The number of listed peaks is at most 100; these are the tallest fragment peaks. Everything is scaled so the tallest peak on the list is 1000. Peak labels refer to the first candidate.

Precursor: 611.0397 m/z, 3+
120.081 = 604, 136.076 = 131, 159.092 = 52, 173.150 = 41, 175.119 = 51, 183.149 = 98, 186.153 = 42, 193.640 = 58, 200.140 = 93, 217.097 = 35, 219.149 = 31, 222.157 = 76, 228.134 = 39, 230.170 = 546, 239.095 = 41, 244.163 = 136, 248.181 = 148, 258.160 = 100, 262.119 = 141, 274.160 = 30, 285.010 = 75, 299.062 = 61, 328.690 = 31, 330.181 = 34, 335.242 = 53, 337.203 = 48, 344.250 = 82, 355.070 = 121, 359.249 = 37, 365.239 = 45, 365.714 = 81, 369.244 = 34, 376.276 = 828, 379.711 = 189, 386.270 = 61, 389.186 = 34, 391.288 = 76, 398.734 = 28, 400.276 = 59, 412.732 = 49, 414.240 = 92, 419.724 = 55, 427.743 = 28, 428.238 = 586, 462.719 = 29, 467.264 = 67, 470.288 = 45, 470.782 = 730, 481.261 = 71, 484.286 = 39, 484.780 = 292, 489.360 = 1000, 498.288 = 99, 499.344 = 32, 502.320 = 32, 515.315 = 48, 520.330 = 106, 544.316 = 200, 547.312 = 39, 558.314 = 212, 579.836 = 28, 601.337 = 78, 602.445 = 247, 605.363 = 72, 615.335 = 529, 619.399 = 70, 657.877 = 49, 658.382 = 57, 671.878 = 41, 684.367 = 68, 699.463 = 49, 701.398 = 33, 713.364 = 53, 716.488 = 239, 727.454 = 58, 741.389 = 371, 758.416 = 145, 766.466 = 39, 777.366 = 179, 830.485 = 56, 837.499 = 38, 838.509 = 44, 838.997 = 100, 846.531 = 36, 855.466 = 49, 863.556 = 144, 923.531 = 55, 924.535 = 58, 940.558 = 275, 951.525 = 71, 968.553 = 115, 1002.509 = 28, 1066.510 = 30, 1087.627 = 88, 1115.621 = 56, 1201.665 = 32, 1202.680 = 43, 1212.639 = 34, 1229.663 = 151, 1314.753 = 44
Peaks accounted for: 376.276 -> y1, 489.360 -> y2, 602.445 -> y3, 716.488 -> y4, 863.556 -> y5, 386.270 -> b1, 193.640 -> b1++, 515.315 -> b2, 258.160 -> b2++, 701.398 -> b3, 758.416 -> b4, 379.711 -> b4++, 855.466 -> b5, 428.238 -> b5++, 968.553 -> b6, 484.780 -> b6++, 1115.621 -> b7, 558.314 -> b7++, 1229.663 -> b8, 615.335 -> b8++, 671.878 -> b9++, 359.249 -> y1-NH3, 699.463 -> y4-NH3, 846.531 -> y5-NH3, 498.288 -> b2-NH3, 684.367 -> b3-NH3, 741.389 -> b4-NH3, 419.724 -> b5-NH3++, 951.525 -> b6-NH3, 1212.639 -> b8-NH3, 940.558 -> a6, 1087.627 -> a7, 1201.665 -> a8, 605.363 -> precursor-NH3+++, 200.140 -> int(NI-CO), 228.134 -> int(NI), 262.119 -> int(FN), 120.081 -> Imm-F, 159.092 -> Imm-W, 230.170 -> intact tag
Likeliest peptide: (tmt)-REWGPIFNILK(tmt)
ID confidence: 99%
Molecular formula: C82[13C]8H141N19[15N]2O19
Mass error: +2.8 ppm
Bonds covered: 10 of 10
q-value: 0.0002

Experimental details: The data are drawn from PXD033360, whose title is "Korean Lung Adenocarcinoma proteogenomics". Sample species: Homo sapiens. Experimental condition: material: lung tissue; clinical group: never-smoker lung adenocarcinoma without EGFR or ALK alteration; extract: tryptic peptides, high-pH reversed-phase fraction, global proteome; fraction: 4. The sample was digested using trypsin. Run on Q Exactive, fragmented with HCD.